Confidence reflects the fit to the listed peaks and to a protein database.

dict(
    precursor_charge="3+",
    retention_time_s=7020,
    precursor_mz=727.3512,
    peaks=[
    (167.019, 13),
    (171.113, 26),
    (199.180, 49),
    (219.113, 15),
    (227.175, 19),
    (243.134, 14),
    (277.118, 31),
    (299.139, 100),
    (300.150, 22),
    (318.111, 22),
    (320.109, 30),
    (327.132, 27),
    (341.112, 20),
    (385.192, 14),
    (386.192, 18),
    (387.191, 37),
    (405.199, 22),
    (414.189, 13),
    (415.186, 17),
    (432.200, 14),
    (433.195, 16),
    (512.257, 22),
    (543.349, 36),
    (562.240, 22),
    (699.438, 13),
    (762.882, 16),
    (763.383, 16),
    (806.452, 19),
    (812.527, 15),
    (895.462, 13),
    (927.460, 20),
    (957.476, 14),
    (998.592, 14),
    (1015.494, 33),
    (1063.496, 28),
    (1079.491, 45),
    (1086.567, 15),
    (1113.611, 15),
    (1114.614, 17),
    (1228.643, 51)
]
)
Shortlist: {"YYETVFAVKPTLSEEEM(ox)K": "60%", "another sequence or form": "40%"}
Peak annotations: 1079.491 y9; 762.882 y13²⁺; 927.460 y16²⁺; 327.132 b2; 277.118 y2-NH3; 432.200 y7-H2O²⁺; 1015.494 y9-CH4SO; 895.462 y16-CH4SO²⁺; 299.139 a2; 763.383 y13²⁺ iso1

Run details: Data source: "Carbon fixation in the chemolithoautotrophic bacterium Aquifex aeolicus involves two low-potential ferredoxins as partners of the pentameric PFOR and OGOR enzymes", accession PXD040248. The biological source of the sample is Aquifex aeolicus. Sample conditions: strain: VF5; material: cells; medium: SME mineral medium with thiosulfate under H2/CO2; time: late exponential phase; extract: total protein extract (5% SDS), S-Trap digestion. enzyme=trypsin. Instrument used: Q Exactive. Fragmentation used: HCD.